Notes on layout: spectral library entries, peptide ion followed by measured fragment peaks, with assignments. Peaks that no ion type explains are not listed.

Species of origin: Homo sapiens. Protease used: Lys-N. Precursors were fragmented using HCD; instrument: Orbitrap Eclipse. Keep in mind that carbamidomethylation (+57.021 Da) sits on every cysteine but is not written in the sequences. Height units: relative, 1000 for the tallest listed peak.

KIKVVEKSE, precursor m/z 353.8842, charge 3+
130.051|111 <y1-H2O>
148.061|195 <y1>
242.186|245 <b2>
345.175|166 <y3-H2O>
348.209|1000 <parent-NH3^3>
363.188|343 <y3>
409.729|115 <y7^2>
452.322|123 <b4-NH3>
466.273|482 <y8^2>
474.221|242 <y4-H2O>
492.227|617 <y4>
591.297|338 <y5>
Reliability: 0.99

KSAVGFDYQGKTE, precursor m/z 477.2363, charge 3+
120.081|385 <immonium F>
130.050|66 <y1-H2O>
136.075|1000 <immonium Y>
148.061|64 <y1>
159.077|48 <internal SA>
171.112|29 <internal AV>
177.102|86 <internal GF-CO>
186.087|24 <internal QG>
186.123|175 <internal GK>
198.123|40 <b2-H2O>
205.096|42 <internal GF>
231.098|41 <y2-H2O>
249.108|102 <y2>
251.103|88 <internal DY-CO>
263.103|25 <internal FD>
269.160|44 <b3-H2O>
279.098|26 <internal DY>
287.171|100 <b3>
292.128|48 <internal YQ>
320.123|47 <internal GFD>
358.242|35 <a4>
363.172|32 <y6^2>
377.202|45 <y3>
386.237|133 <b4>
416.215|69 <y4-H2O>
419.190|32 <internal VGFD>
425.250|46 <b5-H2O>
434.224|320 <y4>
443.263|137 <b5>
527.248|34 <b10^2>
544.271|120 <y5-H2O>
545.254|228 <y5-NH3>
562.273|129 <y5>
590.328|110 <b6>
705.355|532 <b7>
725.347|60 <y6>
868.420|38 <b8>
Reliability: 0.99